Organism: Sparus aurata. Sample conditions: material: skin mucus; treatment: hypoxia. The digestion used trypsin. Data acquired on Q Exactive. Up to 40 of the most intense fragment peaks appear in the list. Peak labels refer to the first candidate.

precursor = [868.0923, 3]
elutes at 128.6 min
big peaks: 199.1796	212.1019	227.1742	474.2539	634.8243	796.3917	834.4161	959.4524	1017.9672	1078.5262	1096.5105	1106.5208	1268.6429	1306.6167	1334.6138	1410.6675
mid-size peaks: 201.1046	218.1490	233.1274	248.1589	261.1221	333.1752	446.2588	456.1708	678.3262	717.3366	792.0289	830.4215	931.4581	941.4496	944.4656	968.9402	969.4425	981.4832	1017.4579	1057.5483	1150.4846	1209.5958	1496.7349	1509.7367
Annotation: y2 at 248.16, y4 at 474.25, y6 at 717.34, y7 at 830.42, y8 at 944.47, y9 at 1057.55, y11 at 1268.64, y11^2+ at 634.82, y13 at 1496.73, b8 at 796.39, b9 at 959.45, b10 at 1106.52, b12 at 1334.61, b9-H2O at 941.45, a9 at 931.46, a10 at 1078.53, a12 at 1306.62, internal PN at 212.10
ID: RPLEDAGGYFPMPNLNIDQPETK
Confidence in the match: fairly high
Runners-up: -
Elemental formula: C115H176N30O37S; Calculated monoisotopic mass: 2601.2533 Da; Precursor error: +0.7 ppm; Bonds covered: 10 of 22; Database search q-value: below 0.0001; Protein match: Far upstream element (FUSE) binding protein 1 (FUBP1, A0A671VBD4); Residues: 56-78; Taxon: Sparus aurata; Measured neutral mass: 2601.255 Da